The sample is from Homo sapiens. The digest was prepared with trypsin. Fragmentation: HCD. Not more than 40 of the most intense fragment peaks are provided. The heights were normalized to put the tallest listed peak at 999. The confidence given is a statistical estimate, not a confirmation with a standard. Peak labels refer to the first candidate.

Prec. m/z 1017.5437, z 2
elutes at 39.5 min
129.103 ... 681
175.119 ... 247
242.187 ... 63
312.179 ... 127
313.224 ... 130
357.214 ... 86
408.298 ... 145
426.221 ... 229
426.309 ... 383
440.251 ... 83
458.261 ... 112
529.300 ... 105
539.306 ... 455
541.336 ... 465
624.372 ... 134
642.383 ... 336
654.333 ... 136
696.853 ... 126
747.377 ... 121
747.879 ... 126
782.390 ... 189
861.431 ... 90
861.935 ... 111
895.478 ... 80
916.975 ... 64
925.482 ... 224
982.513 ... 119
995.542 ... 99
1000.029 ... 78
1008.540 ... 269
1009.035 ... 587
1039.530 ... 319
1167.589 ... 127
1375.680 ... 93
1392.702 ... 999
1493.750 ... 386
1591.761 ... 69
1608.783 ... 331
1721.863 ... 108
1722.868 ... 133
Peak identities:
175.119 y_1
312.179 y_2
426.221 y_3
539.306 y_4
654.333 y_5
782.390 y_6
895.478 y_7
982.513 y_8
1039.530 y_9
1167.589 y_10
1392.702 y_12
696.853 y_12^2+
1493.750 y_13
747.377 y_13^2+
1608.783 y_14
1721.863 y_15
861.431 y_15^2+
925.482 y_16^2+
313.224 b_3
426.309 b_4
541.336 b_5
642.383 b_6
1375.680 y_12-NH3
1591.761 y_14-NH3
916.975 y_16-NH3^2+
408.298 b_4-H2O
624.372 b_6-H2O
1008.540 precursor-H2O^2+
1009.035 precursor-NH3^2+
242.187 int(LK)
357.214 int(KID)
458.261 int(KIDT)
747.879 y_13^2+ isotope
861.935 y_15^2+ isotope
1722.868 y_15 isotope
Candidate sequences:
* ALKIDTPQQGSIQDINHR: 0.99
Elemental formula: C86H144N28O29; Calculated monoisotopic mass: 2033.0654 Da; Mass error: +3.7 ppm; Matched intensity: 88%; Backbone bonds with an ion: 15 of 17; Taxon: Homo sapiens